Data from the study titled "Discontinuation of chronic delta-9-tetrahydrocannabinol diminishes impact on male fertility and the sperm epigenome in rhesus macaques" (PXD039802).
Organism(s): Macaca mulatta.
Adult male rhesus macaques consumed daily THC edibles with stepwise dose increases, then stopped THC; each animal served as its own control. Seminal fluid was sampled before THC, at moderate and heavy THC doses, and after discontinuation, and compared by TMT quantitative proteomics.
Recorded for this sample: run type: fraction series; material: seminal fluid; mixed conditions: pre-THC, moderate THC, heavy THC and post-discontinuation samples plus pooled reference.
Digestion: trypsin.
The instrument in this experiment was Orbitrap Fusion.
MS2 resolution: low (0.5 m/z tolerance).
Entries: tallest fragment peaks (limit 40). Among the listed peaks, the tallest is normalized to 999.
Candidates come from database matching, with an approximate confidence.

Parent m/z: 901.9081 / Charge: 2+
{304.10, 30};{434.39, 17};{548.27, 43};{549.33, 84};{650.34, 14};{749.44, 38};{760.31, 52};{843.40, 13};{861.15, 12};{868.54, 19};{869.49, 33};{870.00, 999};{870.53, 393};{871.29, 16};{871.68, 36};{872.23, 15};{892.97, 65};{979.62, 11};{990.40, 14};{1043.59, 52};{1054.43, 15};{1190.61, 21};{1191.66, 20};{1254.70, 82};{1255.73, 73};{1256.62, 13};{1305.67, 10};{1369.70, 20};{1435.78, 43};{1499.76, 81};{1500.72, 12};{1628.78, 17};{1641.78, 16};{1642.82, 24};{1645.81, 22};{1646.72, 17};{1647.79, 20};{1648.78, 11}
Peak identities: 304.10 -> y(2) +ER; 548.27 -> y(4) +ED; 760.31 -> y(6) +PD; 1254.70 -> y(10); 549.33 -> b(2) +(+304.21)-ED; 749.44 -> b(4) +TV; 1043.59 -> b(6) +FM(+15.99); 1499.76 -> b(10); 1628.78 -> b(11) +E; 892.97 -> p-H2O^2; 1500.72 -> b(10) isotope
Candidate peptides:
1. (+304.21)-EDTVFM(+15.99)PDEDER: 0.99
PTMs: a TMTpro tag on the N-terminus and oxidation on M6 | Elemental formula: C69[13C]7H116N16[15N]2O30S | Monoisotopic mass: 1801.8001 Da | Precursor error: +0.9 ppm | Order not fixed by the main ion series: E1-D2, T3-V4, F5-M6, P7-D8, E9-D10